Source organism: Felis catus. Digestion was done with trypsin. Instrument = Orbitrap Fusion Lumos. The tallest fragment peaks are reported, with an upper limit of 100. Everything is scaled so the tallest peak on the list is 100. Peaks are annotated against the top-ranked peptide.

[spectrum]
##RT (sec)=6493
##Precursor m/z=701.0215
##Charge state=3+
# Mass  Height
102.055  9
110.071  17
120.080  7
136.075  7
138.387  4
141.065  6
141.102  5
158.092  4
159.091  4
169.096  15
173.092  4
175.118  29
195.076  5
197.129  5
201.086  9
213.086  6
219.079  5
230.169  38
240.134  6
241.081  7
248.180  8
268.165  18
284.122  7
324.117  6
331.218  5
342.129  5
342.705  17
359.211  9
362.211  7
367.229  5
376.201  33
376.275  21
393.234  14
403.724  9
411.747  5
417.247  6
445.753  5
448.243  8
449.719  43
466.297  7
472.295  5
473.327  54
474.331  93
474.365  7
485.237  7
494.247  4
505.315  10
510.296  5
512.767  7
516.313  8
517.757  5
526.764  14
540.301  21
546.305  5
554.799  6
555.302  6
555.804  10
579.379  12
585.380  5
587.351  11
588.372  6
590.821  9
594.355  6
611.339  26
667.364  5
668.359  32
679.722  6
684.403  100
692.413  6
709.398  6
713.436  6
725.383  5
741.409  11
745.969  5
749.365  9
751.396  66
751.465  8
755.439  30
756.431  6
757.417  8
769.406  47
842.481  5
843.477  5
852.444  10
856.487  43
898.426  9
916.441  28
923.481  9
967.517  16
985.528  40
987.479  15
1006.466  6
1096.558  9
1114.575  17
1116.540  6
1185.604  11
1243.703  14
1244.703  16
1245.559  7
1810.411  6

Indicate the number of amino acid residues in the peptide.
Length: 17 residues.

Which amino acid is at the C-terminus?
Arginine, symbol R.

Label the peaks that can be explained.
102.055 → imm(E)
120.080 → imm(F)
136.075 → imm(Y)
141.102 → internal-AP-CO
158.092 → y1-NH3
169.096 → internal-AP
173.092 → internal-TA
175.118 → y1
201.086 → internal-AE
219.079 → internal-M(ox)A
230.169 → cleaved tag
240.134 → internal-APA
268.165 → internal-PAV
342.705 → y6^2
393.234 → b1
417.247 → y3
516.313 → y4
540.301 → b2
587.351 → y5
611.339 → b3
668.359 → b4
684.403 → y6
741.409 → a5
751.396 → b5-H2O
755.439 → y7
769.406 → b5
852.444 → b6-CH4SO
856.487 → y8
898.426 → b6-H2O
916.441 → b6
923.481 → b7-CH4SO
967.517 → y9-H2O
985.528 → y9
987.479 → b7
1096.558 → y10-H2O
1114.575 → y10
1185.604 → y11
1245.559 → b9

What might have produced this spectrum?
1. (tmt)-YFAGTM(ox)AEETAPAVLER [0.99]

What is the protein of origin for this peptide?
Regucalcin (RGN, A0ABI7W8U4), residues 199 to 215.